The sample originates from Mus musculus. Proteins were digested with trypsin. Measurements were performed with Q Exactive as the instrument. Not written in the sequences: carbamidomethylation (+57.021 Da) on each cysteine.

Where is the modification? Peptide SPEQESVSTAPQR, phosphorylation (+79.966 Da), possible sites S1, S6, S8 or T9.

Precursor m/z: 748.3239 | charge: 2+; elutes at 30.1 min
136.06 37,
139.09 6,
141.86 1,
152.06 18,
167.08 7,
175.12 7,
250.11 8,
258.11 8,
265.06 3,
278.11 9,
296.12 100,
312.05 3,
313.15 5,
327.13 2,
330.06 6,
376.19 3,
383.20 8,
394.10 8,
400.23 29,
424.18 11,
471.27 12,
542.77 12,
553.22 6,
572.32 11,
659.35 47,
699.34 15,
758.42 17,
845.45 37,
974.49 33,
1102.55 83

S1 is the modified position, so the peptide reads S(ph)PEQESVSTAPQR. The observation of y8 at 845.45, y9 at 974.49 and y10 at 1102.55 is consistent with S1 and inconsistent with S6. The signal assigned to y6 at 659.35, y8 at 845.45 and y10 at 1102.55 is compatible with S1 and not with S8. Take y6 at 659.35, y8 at 845.45 and y10 at 1102.55: this evidence fits S1 and not T9.

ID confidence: confident, 99%
Peak annotations:
- b2-H3PO4, 167.08
- y1, 175.12
- int. EQ, 258.11
- b2, 265.06
- b3-H3PO4, 296.12
- y3-NH3, 383.20
- b3, 394.10
- y3, 400.23
- b4-H3PO4, 424.18
- y4, 471.27
- y10-H2O++, 542.77
- b5-H3PO4, 553.22
- y5, 572.32
- y6, 659.35
- precursor-H3PO4++, 699.34
- y7, 758.42
- y8, 845.45
- y9, 974.49
- y10, 1102.55